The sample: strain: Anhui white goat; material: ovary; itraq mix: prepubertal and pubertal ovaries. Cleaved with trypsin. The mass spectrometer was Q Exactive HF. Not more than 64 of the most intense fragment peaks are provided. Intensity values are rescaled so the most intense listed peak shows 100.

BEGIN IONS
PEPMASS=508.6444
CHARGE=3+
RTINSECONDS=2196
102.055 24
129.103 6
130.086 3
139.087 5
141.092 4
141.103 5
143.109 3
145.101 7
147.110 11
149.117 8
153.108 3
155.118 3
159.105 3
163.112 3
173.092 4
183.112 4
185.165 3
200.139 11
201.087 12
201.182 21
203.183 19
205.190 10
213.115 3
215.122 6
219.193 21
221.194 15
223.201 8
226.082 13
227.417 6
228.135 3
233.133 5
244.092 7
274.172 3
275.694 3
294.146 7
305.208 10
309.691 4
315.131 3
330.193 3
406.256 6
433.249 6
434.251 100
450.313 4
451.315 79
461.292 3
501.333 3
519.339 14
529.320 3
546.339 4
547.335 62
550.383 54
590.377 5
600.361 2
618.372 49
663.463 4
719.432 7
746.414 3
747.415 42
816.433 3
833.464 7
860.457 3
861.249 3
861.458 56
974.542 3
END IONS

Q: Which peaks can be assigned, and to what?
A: y1 (451.315); y2 (550.383); y2^2 (275.694); y3 (663.463); b1 (434.251); b2 (547.335); b3 (618.372); b4 (747.415); b5 (861.458); b6 (974.542); b2-H2O (529.320); b3-H2O (600.361); a1 (406.256); a2 (519.339); a3 (590.377); a5 (833.464); AE-CO internal (173.092); AE internal (201.087); EN-H2O internal (226.082); EN internal (244.092); imm E (102.055); whole tag (305.208)

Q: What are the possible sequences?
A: [iTRAQ8plex]-EIAENIVK[iTRAQ8plex]
Chance of being right: 99%

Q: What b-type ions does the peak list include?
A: b1, b2, b3, b4, b5 and b6.

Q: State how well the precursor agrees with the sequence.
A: The m/z should be 508.6466 in theory, so the error is -4.4 ppm.

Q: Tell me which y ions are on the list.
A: y1, y2 and y3.